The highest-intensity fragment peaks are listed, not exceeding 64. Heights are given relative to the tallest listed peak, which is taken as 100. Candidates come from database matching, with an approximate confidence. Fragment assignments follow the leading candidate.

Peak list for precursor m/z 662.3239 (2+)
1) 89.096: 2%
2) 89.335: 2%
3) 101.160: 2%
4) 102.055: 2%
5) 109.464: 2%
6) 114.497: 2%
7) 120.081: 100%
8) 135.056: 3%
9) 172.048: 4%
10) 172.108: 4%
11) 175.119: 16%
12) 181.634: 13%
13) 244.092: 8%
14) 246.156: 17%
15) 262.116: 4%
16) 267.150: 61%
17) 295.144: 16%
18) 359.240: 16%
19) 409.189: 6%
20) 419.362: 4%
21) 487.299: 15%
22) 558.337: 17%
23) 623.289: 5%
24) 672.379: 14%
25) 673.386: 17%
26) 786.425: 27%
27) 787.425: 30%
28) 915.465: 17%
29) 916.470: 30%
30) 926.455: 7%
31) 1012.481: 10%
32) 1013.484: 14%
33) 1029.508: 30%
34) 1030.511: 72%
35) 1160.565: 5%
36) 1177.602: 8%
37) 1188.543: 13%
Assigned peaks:
  175.119 y1 +R
  246.156 y2 +A
  359.240 y3 +L
  487.299 y4 +Q
  558.337 y5 +A
  672.379 y6 +N
  786.425 y7 +N
  915.465 y8 +E
  1029.508 y9 +N
  295.144 b2 +FF
  409.189 b3 +N
  1012.481 y9-NH3
  267.150 a2
  244.092 int(NE)
  102.055 imm(E)
  120.081 imm(F)
Top hit: FFNENNAQLAR, 99%
Calculated mass: 1322.6367 Da | Mass error: -2.6 ppm | Explained intensity: 60% | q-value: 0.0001 | Measured neutral mass: 1322.633 Da

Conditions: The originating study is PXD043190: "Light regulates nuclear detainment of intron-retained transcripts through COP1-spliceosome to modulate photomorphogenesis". Species of origin: Arabidopsis thaliana. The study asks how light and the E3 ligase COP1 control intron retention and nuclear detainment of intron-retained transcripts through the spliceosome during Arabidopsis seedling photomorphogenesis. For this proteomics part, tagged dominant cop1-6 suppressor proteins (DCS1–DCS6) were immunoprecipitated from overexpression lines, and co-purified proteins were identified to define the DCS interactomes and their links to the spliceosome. The peptides result from digestion with trypsin. Spectra from Orbitrap Fusion, fragmentation method HCD.